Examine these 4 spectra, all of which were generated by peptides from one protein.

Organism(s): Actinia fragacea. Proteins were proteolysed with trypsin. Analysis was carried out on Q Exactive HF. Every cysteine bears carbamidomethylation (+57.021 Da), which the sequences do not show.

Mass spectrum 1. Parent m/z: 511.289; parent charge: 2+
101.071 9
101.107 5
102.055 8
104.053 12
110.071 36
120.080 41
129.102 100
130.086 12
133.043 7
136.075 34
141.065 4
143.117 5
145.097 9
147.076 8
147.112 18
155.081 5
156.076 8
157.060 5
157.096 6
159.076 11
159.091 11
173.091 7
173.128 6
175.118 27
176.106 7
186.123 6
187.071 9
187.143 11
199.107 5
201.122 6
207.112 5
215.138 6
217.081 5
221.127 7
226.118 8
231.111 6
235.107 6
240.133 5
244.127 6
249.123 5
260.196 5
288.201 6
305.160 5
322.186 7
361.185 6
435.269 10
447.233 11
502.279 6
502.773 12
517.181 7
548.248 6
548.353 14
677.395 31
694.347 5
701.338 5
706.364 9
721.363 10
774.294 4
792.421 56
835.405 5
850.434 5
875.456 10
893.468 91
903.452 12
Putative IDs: {"KTDELLFR": 0.99}
Fragment ions: a1 (101.107); Imm-E (102.055); Imm-F (120.080); y1 (175.118); y2-NH3 (305.160); y2 (322.186); y3 (435.269); y7²⁺ (447.233); prec-H2O²⁺ (502.279); prec-NH3²⁺ (502.773); y4 (548.353); y5 (677.395); y6 (792.421); y7-H2O (875.456); y7 (893.468)

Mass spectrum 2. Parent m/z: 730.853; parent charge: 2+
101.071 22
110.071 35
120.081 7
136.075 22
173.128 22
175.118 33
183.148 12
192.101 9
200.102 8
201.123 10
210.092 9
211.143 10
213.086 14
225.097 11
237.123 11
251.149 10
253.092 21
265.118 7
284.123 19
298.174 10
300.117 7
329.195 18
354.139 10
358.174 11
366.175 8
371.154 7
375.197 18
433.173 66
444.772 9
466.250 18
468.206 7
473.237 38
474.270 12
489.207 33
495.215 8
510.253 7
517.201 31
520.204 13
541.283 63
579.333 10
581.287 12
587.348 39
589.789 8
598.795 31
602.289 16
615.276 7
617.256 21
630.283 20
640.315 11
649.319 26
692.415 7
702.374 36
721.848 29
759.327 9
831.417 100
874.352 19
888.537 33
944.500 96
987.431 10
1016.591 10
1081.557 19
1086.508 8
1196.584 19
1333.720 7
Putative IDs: {"YTDHLEDIVAER": 0.99}
Fragment ions: Imm-H (110.071); Imm-Y (136.075); y1 (175.118); internal DH-CO (225.097); a2 (237.123); internal HL (251.149); internal DH (253.092); b2 (265.118); internal TDH (354.139); y3-NH3 (358.174); internal DHL (366.175); y3 (375.197); a4 (489.207); internal DHLE (495.215); b4 (517.201); y9²⁺ (541.283); y5 (587.348); y10-H2O²⁺ (589.789); y10²⁺ (598.795); a5 (602.289); b5 (630.283); y11-H2O²⁺ (640.315); y11²⁺ (649.319); y6 (702.374); prec-H2O²⁺ (721.848); b6 (759.327); y7 (831.417); b7 (874.352); y8 (944.500); b8 (987.431); y9 (1081.557); b9 (1086.508); y10 (1196.584)
Another precursor seems to contribute: SLQASATAQTDTGAPVIIHPGR/3 at m/z 731.05, with b2 (201.123); y4 (466.250); y5 (579.333); y6 (692.415); y8 (888.537); y10 (1016.591); y13 (1333.720)

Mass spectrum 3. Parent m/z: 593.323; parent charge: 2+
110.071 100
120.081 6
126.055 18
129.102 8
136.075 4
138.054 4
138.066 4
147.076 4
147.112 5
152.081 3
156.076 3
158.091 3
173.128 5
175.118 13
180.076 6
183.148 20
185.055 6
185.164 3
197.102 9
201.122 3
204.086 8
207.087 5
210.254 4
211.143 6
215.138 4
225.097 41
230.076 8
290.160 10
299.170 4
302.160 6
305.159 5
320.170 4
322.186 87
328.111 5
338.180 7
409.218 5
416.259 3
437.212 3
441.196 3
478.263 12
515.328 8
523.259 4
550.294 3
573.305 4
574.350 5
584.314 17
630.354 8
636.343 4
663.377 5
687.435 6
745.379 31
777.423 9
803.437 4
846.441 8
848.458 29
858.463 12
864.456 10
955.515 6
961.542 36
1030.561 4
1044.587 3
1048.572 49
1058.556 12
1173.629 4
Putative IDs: {"HSIANLIDFR": 0.99}
Fragment ions: Imm-H (110.071); Imm-F (120.081); y1-NH3 (158.091); internal SI-CO (173.128); y1 (175.118); a2 (197.102); internal SI (201.122); b2-H2O (207.087); b2 (225.097); internal IAN (299.170); y2-NH3 (305.159); b3-H2O (320.170); y2 (322.186); b3 (338.180); b4 (409.218); y3 (437.212); b5 (523.259); y4 (550.294); prec-H2O²⁺ (584.314); b6 (636.343); y5 (663.377); y6 (777.423); b8-H2O (846.441); y7 (848.458); b8 (864.456); y8 (961.542); y9-H2O (1030.561); y9 (1048.572)

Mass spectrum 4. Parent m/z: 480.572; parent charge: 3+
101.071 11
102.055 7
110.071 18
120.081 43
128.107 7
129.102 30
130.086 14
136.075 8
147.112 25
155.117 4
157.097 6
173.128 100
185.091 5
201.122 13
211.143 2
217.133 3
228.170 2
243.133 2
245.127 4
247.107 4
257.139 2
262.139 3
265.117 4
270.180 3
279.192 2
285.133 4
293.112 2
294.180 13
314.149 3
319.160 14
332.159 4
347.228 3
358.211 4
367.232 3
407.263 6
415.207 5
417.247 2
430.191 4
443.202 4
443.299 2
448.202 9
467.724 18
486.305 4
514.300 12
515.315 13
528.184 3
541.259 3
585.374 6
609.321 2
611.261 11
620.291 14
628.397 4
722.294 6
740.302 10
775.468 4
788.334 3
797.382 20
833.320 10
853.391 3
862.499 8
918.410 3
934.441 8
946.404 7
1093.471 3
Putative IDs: {"TVGTFHGMSDLFK": 0.99}
Fragment ions: Imm-H (110.071); Imm-F (120.081); y1-H2O (129.102); y1-NH3 (130.086); y1 (147.112); internal VG (157.097); a2 (173.128); b2 (201.122); internal FH-CO (257.139); internal FH (285.133); y2 (294.180); y3 (407.263); internal GTFH (443.202); y8²⁺ (467.724); y9²⁺ (541.259); y5 (609.321); y11²⁺ (620.291); y7 (797.382); b9 (918.410); y8 (934.441)
Another precursor seems to contribute: VKLPFIEYEGDK/3 at m/z 479.93, with b2 (228.170); y2 (262.139); y3 (319.160); y4 (448.202); b5 (585.374); y5 (611.261); y6 (740.302); y7 (853.391)

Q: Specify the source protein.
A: Guanylate cyclase (LOC116296150, A0A6P8HXB2, Actinia tenebrosa).

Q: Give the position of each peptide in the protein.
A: HSIANLIDFR (98-107), TVGTFHGMSDLFK (161-173), YTDHLEDIVAER (814-825), KTDELLFR (835-842).

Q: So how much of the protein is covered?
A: 43 of 1067 residues (4%).